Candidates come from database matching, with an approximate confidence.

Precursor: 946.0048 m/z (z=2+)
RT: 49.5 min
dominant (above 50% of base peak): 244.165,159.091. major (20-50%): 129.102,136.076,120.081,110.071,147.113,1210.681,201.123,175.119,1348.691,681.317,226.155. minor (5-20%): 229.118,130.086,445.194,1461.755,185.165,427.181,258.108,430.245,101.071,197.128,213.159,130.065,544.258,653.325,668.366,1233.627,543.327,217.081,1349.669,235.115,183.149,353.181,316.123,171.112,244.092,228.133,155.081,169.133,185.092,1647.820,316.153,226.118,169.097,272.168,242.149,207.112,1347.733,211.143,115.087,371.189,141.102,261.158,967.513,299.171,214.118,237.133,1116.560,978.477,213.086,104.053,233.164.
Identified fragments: y(1) +K 147.11, y(2) +P 244.17, y(3) +W 430.25, y(4) +L 543.33, y(11) 1210.68, y(12) +H 1347.73, b(2) +DI 229.12, b(3) +S 316.15, b(4) +E 445.19, b(5) +V 544.26, b(6) +H 681.32, b(9) +PSI 978.48, b(12) +IAA 1233.63, b(13) +D 1348.69, b(14) +L 1461.76, b(15) +W 1647.82, y(1)-18 129.10, y(1)-17 130.09, y(2)-18 226.16, b(4)-18 427.18, a(2) 201.12, a(6) 653.33, PS internal 185.09, SE internal 217.08, VH internal 237.13, AAD internal 258.11, IAAD internal 371.19, Imm-H 110.07, Imm-W 159.09
Candidate peptides:
#1 DISEVHPSIIAADLWPK (very high, 99%)
Theoretical neutral mass: 1889.9887 Da
Share of listed intensity explained: 62%
Backbone bonds with an ion: 11 of 16

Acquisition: Sample species: Prorocentrum donghaiense. Experimental condition: material: cells (field phytoplankton); setting: coastal sea, dinoflagellate bloom area; extract: tryptic peptides, high-pH reversed-phase fraction. Digestion enzyme: trypsin. Which instrument and fragmentation? Q Exactive HF and HCD.